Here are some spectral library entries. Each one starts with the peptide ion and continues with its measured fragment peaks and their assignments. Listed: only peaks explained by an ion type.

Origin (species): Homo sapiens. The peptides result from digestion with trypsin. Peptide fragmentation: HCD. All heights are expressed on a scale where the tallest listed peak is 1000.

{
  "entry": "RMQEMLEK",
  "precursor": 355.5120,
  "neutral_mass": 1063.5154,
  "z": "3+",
  "masses": [129.10, 130.09, 147.11, 195.12, 208.61, 215.14, 217.14, 243.13, 245.13, 258.15, 260.15, 271.12, 276.16, 288.15, 388.21, 389.24, 399.18, 416.21, 517.26, 520.28, 528.22, 545.25, 631.31, 649.33, 659.26, 676.29],
  "heights": [344, 278, 569, 36, 109, 205, 118, 155, 89, 618, 248, 41, 467, 896, 182, 904, 145, 775, 382, 467, 409, 1000, 136, 194, 50, 121],
  "annotation": ["y1-H2O", "y1-NH3", "y1", "y3++", "b3++", "int LE-CO", "int ML-CO", "int LE", "int ML", "y2-H2O", "a2", "b2-NH3", "y2", "b2", "a3", "y3", "b3-NH3", "b3", "a4", "y4", "b4-NH3", "b4", "y5-H2O", "y5", "b5-NH3", "b5"]
}
P(correct): 0.99